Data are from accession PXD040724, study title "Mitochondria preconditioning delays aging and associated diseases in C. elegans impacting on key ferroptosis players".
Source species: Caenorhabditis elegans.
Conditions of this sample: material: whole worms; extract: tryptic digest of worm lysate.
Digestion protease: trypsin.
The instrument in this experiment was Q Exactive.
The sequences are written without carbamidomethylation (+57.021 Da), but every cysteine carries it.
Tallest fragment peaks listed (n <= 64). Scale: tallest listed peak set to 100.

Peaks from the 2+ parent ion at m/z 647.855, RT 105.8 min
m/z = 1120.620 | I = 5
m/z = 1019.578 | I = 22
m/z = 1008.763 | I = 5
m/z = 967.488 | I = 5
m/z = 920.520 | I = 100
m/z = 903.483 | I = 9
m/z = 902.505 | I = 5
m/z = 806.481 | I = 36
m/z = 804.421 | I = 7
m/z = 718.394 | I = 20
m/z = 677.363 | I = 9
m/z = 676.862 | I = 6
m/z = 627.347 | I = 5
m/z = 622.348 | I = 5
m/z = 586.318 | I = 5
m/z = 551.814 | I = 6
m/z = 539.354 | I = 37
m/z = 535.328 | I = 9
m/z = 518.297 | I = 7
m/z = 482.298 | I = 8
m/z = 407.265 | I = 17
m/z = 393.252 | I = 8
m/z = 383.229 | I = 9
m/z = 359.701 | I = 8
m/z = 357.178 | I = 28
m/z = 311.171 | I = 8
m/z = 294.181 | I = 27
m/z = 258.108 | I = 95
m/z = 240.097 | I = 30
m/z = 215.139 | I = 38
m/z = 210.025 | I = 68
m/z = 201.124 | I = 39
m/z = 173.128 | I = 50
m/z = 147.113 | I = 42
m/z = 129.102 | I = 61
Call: SSTVNSALQLFK [high]
Modified residues: none
Elemental formula: C57H95N15O19
Bonds covered: 8 of 11
Taxon: Caenorhabditis elegans
Stretches of unproven order: S6-L8
Ions assigned:
m/z 129.102: y1-H2O
m/z 147.113: y1
m/z 173.128: internal TV-CO
m/z 201.124: internal TV
m/z 258.108: b3-H2O
m/z 294.181: y2
m/z 357.178: b4-H2O
m/z 407.265: y3
m/z 518.297: y4-NH3
m/z 535.328: y4
m/z 551.814: y10-H2O 2+
m/z 806.481: y7
m/z 902.505: y8-H2O
m/z 903.483: y8-NH3
m/z 920.520: y8
m/z 1019.578: y9
m/z 1120.620: y10